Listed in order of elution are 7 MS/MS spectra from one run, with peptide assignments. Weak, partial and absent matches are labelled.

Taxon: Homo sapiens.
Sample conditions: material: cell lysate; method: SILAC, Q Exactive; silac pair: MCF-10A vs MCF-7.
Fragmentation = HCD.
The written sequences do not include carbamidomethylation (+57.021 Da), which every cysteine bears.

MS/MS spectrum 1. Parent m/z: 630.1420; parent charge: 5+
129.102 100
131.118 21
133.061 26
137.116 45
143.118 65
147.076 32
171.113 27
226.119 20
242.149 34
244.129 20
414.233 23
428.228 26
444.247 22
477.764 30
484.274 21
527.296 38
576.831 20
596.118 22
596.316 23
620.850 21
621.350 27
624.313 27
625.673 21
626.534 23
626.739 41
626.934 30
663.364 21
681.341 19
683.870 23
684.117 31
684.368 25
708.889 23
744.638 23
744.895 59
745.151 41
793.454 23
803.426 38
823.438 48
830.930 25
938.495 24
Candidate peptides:
- AVDKSTGKENKITITNDKGRLSKEDIER as its M+1 isotope [tentative, 60%]
- none of these [tentative, 40%]
Peak assignments:
143.118: a2
171.113: b2
414.233: b4
444.247: y11^3
625.673: y16^3
626.534: prec-NH3^5
626.739: prec-NH3^5 iso1
626.934: prec-NH3^5 iso2
663.364: y17^3
830.930: y14^2

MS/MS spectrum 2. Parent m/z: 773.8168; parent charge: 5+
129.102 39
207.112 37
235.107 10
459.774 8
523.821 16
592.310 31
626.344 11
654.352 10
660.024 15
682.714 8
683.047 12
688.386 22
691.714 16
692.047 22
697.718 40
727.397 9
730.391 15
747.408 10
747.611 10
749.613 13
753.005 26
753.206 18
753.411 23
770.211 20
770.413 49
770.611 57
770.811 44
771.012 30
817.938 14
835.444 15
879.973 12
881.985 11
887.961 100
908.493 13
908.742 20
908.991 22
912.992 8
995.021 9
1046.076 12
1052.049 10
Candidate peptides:
- SFDKAKLKKTETQEKNTLPTKETIEQEKRSEIS [fairly confident, 90%]
Peak assignments:
207.112: a2
235.107: b2
459.774: b8^2
523.821: b9^2
592.310: y15^3
626.344: b16^3
660.024: b17^3
697.718: b18^3
770.211: prec-H2O^5
770.413: prec-NH3^5
770.611: prec-NH3^5 iso1
770.811: prec-NH3^5 iso2
771.012: prec-NH3^5 iso3
817.938: b14^2
881.985: b15^2
887.961: y15^2
995.021: y17^2
1046.076: b18^2
1052.049: y18^2

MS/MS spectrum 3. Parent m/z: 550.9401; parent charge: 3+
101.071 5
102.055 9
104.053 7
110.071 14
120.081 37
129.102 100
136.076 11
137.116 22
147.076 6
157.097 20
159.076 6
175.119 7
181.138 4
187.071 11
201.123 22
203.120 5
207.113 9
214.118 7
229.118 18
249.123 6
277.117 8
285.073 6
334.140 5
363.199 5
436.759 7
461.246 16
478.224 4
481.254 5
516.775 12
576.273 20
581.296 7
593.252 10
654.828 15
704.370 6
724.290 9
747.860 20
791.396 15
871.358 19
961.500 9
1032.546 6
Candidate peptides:
- GVGEFEAGISKN[Deamidated]GQTR [confident, 99%]
Peak assignments:
101.071: Imm-Q
102.055: Imm-E
120.081: Imm-F
129.102: a2
157.097: b2
159.076: int(GE-CO)
175.119: y1
187.071: int(GE)
201.123: int(IS)
214.118: b3
249.123: int(EF-CO)
277.117: int(EF)
334.140: int(GEF)
461.246: y4
481.254: y9^2
516.775: y10^2
576.273: y5
581.296: y11^2
654.828: y12^2
704.370: y6
747.860: y14^2
791.396: y7
961.500: y9
1032.546: y10

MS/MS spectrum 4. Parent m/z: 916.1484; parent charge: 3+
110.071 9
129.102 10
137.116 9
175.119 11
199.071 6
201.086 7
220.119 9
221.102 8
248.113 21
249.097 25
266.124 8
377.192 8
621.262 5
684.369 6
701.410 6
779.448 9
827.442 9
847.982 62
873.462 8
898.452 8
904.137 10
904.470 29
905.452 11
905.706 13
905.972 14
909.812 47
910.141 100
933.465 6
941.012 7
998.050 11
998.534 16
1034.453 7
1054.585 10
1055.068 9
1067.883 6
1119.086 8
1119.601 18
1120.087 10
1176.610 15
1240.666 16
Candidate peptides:
- QHKDELNADHPFIYIIRHNKTR as its M+1 isotope [fairly confident, 90%]
Peak assignments:
110.071: Imm-H
175.119: y1
248.113: b2-H2O
249.097: b2-NH3
266.124: b2
377.192: b3-NH3
621.262: b5-NH3
779.448: y12^2
827.442: y20^3
847.982: y13^2
909.812: prec-H2O^3
910.141: prec-NH3^3
941.012: y15^2
998.050: y16^2
1034.453: b9-NH3
1054.585: y17^2
1119.086: y18^2
1176.610: y19^2
1240.666: y20^2

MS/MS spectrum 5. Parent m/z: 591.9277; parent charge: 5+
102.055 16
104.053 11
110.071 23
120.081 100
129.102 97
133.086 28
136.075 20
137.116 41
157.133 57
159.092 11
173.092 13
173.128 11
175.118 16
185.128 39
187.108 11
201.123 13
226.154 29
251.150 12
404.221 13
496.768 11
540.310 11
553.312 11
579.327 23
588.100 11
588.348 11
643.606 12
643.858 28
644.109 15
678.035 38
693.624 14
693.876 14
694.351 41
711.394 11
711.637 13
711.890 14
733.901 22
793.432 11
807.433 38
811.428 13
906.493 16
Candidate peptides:
- LAAEPKAKDPFAHLPKSTFVLDEFKR [fairly confident, 90%]
Peak assignments:
102.055: Imm-E
110.071: Imm-H
120.081: Imm-F
157.133: a2
175.118: y1
185.128: b2
226.154: int(PK)
251.150: int(HL)
404.221: y6^2
540.310: int(PKAKD)
579.327: y4
678.035: y17^3
694.351: y5
733.901: y12^2
807.433: y6
906.493: y7

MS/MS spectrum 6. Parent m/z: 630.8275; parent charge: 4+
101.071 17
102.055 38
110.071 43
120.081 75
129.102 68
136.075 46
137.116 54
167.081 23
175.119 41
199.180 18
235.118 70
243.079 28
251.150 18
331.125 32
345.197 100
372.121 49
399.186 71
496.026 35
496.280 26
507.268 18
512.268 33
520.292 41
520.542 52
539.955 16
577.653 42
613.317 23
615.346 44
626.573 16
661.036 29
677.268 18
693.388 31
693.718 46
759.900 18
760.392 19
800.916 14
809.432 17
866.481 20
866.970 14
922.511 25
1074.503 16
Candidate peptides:
- [Gln->pyro-Glu]-QMEAPHIIVGTPGRVFDMLNRR [fairly confident, 90%]
Peak assignments:
101.071: Imm-Q
102.055: Imm-E
110.071: Imm-H
120.081: Imm-F
175.119: y1
235.118: int(PH)
243.079: b2
251.150: int(HI)
345.197: y5^2
372.121: b3
539.955: y14^3
577.653: y15^3
615.346: y16^3
626.573: prec-NH3^4
661.036: y17^3
677.268: b6
693.388: y18^3
693.718: y18^3 iso1
759.900: y13^2
800.916: y14-NH3^2
809.432: y14^2
922.511: y16^2

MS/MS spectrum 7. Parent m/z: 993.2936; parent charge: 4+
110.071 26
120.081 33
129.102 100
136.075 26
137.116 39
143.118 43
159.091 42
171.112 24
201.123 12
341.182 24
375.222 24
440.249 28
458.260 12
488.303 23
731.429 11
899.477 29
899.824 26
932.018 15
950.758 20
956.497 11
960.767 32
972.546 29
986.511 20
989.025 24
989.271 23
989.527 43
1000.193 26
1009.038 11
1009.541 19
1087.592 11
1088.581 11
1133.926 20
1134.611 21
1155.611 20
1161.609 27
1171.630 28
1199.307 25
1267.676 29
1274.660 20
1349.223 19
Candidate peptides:
- GLTSVINQKLKDDEVAQLKKSADTLWDIQKDLKDL as its M+1 isotope [tentative, 45%]
- GLTSVINQKLKDDEVAQLKKSADTLWDIQ[Deamidated]KDLKDL [doubtful, 10%]
- none of these [tentative, 45%]
Peak assignments (best match):
143.118: a2
159.091: Imm-W
171.112: b2
341.182: b4-H2O
375.222: y3
440.249: b5-H2O
458.260: b5
488.303: y4
731.429: y6
1009.038: y17^2
1009.541: y17^2 iso1
1087.592: y9